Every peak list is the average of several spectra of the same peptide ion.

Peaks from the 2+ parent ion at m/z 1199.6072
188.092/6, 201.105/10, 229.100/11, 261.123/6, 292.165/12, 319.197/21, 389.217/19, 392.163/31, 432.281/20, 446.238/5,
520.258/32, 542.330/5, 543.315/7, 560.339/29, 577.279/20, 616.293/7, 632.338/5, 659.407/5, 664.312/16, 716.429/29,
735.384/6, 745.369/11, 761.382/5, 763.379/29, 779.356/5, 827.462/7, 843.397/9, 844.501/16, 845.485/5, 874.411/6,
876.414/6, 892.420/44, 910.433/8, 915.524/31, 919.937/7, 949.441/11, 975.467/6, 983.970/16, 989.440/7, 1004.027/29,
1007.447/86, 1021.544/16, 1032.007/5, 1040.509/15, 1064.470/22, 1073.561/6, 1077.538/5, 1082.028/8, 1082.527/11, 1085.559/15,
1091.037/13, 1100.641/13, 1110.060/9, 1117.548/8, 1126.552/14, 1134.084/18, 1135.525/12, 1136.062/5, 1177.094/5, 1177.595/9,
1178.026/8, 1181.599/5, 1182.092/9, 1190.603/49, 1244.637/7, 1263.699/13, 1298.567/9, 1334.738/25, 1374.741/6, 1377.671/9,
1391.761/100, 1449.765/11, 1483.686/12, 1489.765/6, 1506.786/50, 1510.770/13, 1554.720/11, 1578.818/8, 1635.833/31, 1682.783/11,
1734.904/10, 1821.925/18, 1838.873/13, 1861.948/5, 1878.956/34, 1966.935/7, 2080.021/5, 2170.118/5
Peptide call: MPYKGSVENGAYK(cm)AQGVQLTAK - 99%
Chemical formula: C105H168N28O34S; Protein: Outer membrane protein A (ompA, P0A910)
Peaks accounted for: [(201.105, "a2"), (229.100, "b2"), (261.123, "internal PY"), (292.165, "internal YK"), (319.197, "y3"), (389.217, "internal PYK"), (392.163, "b3"), (432.281, "y4"), (446.238, "internal PYKG"), (520.258, "b4"), (542.330, "y5-H2O"), (543.315, "y5-NH3"), (560.339, "y5"), (577.279, "b5"), (632.338, "internal PYKGSV"), (659.407, "y6"), (664.312, "b6"), (716.429, "y7"), (735.384, "a7"), (745.369, "b7-H2O"), (763.379, "b7"), (827.462, "y8-NH3"), (874.411, "b8-H2O"), (892.420, "b8"), (915.524, "y9"), (919.937, "b17^2+"), (983.970, "b18^2+"), (989.440, "b9-NH3"), (1004.027, "y19^2+"), (1040.509, "b19^2+"), (1082.028, "b20-H2O^2+"), (1082.527, "b20-NH3^2+"), (1085.559, "y20^2+"), (1091.037, "b20^2+"), (1117.548, "b21-H2O^2+"), (1126.552, "b21^2+"), (1134.084, "y21^2+"), (1190.603, "parent-H2O^2+"), (1374.741, "y13-H2O"), (1483.686, "b13"), (1489.765, "y14-NH3"), (1506.786, "y14"), (1554.720, "b14"), (1635.833, "y15"), (1682.783, "b15"), (1734.904, "y16"), (1821.925, "y17"), (1838.873, "b17"), (1878.956, "y18"), (1966.935, "b18"), (2080.021, "b19"), (2170.118, "y20")]

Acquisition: The sample comes from Escherichia coli. Fragmented by HCD.